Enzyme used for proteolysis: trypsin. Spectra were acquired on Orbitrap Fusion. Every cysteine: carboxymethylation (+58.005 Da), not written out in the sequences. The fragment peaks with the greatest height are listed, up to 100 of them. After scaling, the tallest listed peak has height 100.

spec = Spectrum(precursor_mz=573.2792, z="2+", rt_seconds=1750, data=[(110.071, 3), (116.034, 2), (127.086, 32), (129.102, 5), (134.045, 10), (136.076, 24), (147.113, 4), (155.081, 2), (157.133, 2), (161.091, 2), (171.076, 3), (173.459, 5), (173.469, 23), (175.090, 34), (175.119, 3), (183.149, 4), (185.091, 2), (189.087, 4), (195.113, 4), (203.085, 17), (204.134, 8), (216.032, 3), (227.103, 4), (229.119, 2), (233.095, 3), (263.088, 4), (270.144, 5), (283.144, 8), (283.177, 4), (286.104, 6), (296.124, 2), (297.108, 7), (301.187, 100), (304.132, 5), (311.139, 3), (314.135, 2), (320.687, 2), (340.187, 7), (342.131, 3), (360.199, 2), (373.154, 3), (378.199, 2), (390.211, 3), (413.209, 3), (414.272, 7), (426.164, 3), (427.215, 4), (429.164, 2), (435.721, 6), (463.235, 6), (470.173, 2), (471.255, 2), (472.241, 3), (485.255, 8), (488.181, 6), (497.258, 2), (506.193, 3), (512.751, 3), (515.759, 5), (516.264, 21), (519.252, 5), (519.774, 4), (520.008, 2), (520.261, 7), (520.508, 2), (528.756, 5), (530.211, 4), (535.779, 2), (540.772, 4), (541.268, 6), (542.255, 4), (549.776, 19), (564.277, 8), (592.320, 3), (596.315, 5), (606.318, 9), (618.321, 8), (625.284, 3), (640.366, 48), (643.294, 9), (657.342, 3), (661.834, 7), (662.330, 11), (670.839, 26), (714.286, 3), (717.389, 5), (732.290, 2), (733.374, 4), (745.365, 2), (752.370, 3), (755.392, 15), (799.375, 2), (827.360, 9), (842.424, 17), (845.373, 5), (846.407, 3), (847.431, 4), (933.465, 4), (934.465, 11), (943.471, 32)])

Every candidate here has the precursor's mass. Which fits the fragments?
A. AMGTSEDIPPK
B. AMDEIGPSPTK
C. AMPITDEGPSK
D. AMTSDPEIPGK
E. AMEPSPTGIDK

D, that is, AMTSDPEIPGK. Compare the matched b and y ions: 4 for A, 4 for B, 5 for C, 16 for D and 5 for E.

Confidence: 99%
Marked peaks: int. PG-CO at 127.086, y1-H2O at 129.102, y1 at 147.113, int. PG at 155.081, int. TS-CO at 161.091, int. TS-H2O at 171.076, a2 at 175.090, int. TS at 189.087, b2 at 203.085, y2 at 204.134, int. PE at 227.103, int. MT at 233.095, y3-H2O at 283.177, y3 at 301.187, b3 at 304.132, y6++ at 320.687, int. PEI at 340.187, int. DPE at 342.131, b4-H2O at 373.154, y7++ at 378.199, y4 at 414.272, int. SDPE at 429.164, y9-H2O++ at 463.235, y9++ at 472.241, b5-H2O at 488.181, b5 at 506.193, y10-H2O++ at 528.756, precursor-H2O++ at 564.277, y6 at 640.366, b7 at 732.290, y7 at 755.392, b8-H2O at 827.360, y8 at 842.424, b8 at 845.373, y9 at 943.471